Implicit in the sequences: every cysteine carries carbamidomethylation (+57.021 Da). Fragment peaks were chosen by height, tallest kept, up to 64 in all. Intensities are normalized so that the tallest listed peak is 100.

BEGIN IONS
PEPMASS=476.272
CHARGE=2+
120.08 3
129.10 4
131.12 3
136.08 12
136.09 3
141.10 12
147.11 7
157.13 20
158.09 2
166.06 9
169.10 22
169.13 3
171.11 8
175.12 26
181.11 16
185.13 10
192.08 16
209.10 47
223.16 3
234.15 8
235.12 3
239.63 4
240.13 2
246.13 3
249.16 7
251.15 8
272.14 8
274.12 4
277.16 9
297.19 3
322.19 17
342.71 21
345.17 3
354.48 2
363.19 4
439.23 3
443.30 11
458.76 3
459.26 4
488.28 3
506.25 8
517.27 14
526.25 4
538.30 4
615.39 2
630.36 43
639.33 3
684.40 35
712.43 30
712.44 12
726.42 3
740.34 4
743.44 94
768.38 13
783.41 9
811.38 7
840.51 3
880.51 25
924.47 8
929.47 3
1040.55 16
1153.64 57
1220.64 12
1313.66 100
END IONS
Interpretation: AHLLNLDR - 0.95
Mods: none
Elemental formula: C41H70N14O12
Calculated mass: 950.5298 Da
Intensity explained: 34%
Bonds covered: 5 of 7
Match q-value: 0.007
From protein: Fatty-acid amide hydrolase 2 isoform X1 (LOC113503701, A0A7E5WLE5)
Residues whose order the peaks leave open: N5-D7
Peak assignments:
y1-NH3 158.09
y1 175.12
a2 181.11
b2 209.10
y2-H2O 272.14
b3 322.19
y4 517.27
y5 630.36
y6 743.44
y7 880.51

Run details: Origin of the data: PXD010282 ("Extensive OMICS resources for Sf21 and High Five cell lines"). Species listed for the study: Spodoptera frugiperda and Trichoplusia ni. Recorded for this sample: strain: High Five; material: cells; extract: tryptic peptides, high pH reversed-phase prefractionated; method: MaxQuant Andromeda peak list, HCD FTMS. The enzyme used for digestion was trypsin. The peak lists were processed by MaxQuant, which moves fragments of known charge to their 1+ m/z.